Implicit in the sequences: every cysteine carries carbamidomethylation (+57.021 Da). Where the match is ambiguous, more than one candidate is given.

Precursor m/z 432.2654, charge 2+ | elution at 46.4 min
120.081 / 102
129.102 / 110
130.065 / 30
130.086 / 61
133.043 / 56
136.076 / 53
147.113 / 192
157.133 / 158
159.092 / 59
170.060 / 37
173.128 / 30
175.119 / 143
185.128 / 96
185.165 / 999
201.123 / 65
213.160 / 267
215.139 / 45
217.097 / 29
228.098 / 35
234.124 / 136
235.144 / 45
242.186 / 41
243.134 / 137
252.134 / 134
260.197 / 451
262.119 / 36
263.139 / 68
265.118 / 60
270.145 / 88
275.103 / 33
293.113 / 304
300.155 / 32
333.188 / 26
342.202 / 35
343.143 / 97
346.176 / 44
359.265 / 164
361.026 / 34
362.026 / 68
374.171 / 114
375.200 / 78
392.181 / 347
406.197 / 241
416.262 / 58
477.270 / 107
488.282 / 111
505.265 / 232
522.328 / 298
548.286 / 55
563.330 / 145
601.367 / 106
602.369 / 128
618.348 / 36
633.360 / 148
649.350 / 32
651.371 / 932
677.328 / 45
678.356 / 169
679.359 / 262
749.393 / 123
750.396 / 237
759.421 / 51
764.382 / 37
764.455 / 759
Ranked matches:
* VLEYVIK - near certain
PTMs: none
Intensity explained: 66%
Cleavages seen: 6 of 6
From protein: Melanoma-associated antigen 1 (MAGEA1, P43355)
Protein positions: 279-285
Measured neutral mass: 862.516 Da
Order not shown by the fragments: none
Fragment annotation:
147.11,y1
260.20,y2
359.27,y3
522.33,y4
651.37,y5
764.46,y6
213.16,b2
342.20,b3
505.27,b4
129.10,y1-H2O
130.09,y1-NH3
242.19,y2-H2O
633.36,y5-H2O
185.17,a2
477.27,a4
215.14,internal LE-CO
235.14,internal YV-CO
243.13,internal LE
263.14,internal YV
265.12,internal EY-CO
275.10,internal EY-H2O
293.11,internal EY
374.17,internal EYV-H2O
392.18,internal EYV
406.20,internal LEY
136.08,imm. Y

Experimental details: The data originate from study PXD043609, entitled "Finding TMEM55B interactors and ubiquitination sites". Organism(s): Homo sapiens. Sample conditions: strain: U2OS; material: cells; genotype: overexpression of TMEM55B-GFP; extract: GFP immunoprecipitation, gel bands. Digestion enzyme: trypsin. Spectra were acquired by HCD fragmentation; the instrument was Orbitrap Fusion Lumos.